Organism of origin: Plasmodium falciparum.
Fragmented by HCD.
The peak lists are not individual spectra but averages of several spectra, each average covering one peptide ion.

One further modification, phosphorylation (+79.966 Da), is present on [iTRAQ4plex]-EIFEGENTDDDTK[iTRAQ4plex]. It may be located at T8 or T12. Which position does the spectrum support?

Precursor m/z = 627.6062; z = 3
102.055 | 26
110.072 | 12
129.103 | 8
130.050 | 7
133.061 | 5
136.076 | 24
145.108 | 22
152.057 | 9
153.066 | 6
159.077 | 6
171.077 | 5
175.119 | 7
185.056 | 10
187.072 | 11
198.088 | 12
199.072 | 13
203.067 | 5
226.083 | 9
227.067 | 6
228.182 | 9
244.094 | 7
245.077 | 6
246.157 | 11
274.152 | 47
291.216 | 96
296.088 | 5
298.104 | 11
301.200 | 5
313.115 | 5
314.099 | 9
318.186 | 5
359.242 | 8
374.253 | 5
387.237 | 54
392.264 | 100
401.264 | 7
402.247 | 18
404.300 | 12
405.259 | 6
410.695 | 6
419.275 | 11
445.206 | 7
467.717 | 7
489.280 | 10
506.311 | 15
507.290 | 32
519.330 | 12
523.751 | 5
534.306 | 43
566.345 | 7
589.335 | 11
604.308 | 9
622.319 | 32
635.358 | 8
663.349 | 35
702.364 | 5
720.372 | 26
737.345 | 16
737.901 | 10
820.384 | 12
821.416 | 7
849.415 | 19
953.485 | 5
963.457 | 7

The observation of y2 at 392.264, y3 at 507.290 and y4 at 622.319 is consistent with T8 and inconsistent with T12. The modified site is T8, giving [iTRAQ4plex]-EIFEGENT[Phospho]DDDTK[iTRAQ4plex].

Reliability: 0.99
Labelled peaks:
  102.055 immonium E
  145.108 whole tag
  159.077 EG-CO internal
  187.072 EG internal
  226.083 EN-H2O internal
  244.094 EN internal
  246.157 a1
  274.152 b1
  291.216 y1
  359.242 a2
  374.253 y2-H2O
  387.237 b2
  392.264 y2
  410.695 y6-H3PO4²⁺
  467.717 y7-H3PO4²⁺
  489.280 y3-H2O
  506.311 a3
  507.290 y3
  534.306 b3
  604.308 y4-H2O
  622.319 y4
  635.358 a4
  663.349 b4
  702.364 b5-H2O
  720.372 b5
  737.345 y5
  820.384 y6-H3PO4
  821.416 a6
  849.415 b6
  963.457 b7